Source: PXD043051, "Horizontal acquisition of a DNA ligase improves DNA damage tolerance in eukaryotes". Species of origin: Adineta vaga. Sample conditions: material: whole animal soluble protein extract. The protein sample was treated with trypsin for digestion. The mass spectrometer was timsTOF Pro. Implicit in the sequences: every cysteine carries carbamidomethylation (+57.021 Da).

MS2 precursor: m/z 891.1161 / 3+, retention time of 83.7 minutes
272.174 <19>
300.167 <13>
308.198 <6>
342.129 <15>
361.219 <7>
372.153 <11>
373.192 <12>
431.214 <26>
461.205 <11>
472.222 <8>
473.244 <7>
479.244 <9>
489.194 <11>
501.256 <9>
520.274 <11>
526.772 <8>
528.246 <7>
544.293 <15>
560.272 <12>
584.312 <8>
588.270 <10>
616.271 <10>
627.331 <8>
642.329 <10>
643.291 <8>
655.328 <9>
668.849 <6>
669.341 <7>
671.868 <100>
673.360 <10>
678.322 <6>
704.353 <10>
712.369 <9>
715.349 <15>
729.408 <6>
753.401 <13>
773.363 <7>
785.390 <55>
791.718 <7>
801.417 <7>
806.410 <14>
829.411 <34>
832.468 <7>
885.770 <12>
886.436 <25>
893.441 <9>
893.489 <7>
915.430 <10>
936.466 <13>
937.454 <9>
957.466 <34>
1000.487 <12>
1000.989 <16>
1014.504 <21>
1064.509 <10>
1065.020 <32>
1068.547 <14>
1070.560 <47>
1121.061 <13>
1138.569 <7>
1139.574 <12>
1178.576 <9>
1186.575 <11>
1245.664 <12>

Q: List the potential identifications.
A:
#1 WLMLQQDVPEDFVIATGETHSVR	near certain, 99%

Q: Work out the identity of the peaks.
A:
ion	m/z
a2	272.174
b2	300.167
int(PED)	342.129
y3	361.219
int(QQD)	372.153
int(MLQ)	373.192
b3	431.214
y9(2+)	479.244
int(PEDF)	489.194
y10-H2O(2+)	526.772
b4	544.293
b5-NH3	655.328
y7	785.390
y15(2+)	829.411
y8	886.436
b7	915.430
y17(2+)	936.466
y9	957.466
y18(2+)	1000.487
y18(2+) 13C	1000.989
b8	1014.504
y19(2+)	1064.509
y10	1070.560
y20(2+)	1121.061
y21(2+)	1186.575